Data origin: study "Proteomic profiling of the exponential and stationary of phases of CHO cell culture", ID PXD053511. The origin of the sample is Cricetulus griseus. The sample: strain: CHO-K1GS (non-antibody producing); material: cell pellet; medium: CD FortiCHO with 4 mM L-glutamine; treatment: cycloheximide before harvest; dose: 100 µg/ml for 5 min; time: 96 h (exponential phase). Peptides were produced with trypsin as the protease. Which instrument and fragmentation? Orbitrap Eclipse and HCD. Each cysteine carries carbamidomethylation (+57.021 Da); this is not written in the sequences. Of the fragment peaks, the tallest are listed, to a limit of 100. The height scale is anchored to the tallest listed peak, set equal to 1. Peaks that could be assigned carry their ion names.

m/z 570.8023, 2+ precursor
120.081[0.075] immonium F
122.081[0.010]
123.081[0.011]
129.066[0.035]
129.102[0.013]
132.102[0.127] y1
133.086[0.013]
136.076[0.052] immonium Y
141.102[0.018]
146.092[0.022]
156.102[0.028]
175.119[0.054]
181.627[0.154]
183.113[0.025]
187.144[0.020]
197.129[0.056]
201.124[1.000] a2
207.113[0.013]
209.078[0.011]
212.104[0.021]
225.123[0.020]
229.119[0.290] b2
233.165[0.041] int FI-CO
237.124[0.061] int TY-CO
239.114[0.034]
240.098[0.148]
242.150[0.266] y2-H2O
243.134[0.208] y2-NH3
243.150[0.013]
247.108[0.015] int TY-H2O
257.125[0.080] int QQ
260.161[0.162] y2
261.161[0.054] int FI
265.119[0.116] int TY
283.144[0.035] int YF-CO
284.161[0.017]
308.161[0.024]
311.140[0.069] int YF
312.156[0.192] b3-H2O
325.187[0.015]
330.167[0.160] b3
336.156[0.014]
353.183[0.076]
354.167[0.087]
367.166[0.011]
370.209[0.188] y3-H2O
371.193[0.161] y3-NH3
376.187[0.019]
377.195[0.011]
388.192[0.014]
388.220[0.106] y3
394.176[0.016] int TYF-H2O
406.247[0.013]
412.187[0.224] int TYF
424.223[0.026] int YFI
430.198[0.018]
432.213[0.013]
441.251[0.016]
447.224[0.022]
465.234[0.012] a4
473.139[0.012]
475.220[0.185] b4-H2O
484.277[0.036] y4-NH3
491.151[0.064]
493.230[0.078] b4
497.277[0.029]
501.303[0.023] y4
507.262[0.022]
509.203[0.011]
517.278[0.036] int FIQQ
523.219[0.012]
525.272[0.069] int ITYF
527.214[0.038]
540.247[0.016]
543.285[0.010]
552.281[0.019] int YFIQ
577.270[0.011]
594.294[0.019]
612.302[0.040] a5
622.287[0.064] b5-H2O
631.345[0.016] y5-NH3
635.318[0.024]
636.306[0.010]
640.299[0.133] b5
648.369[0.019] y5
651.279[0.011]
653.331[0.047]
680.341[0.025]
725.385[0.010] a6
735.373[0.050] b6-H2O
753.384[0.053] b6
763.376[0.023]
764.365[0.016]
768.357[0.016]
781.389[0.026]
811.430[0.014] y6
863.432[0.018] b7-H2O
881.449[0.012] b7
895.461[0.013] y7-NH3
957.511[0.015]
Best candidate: DITYFIQQL
P(correct): 99%
Modified residues: none; Elemental formula: C54H81N11O16; Calculated monoisotopic mass: 1139.5863 Da; Explained intensity: 75%; Bond coverage: 7 of 8; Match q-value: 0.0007; Precursor neutral mass: 1139.590 Da; Specificity: one end was not made by the enzyme; Residues the ladder does not order: D1-I2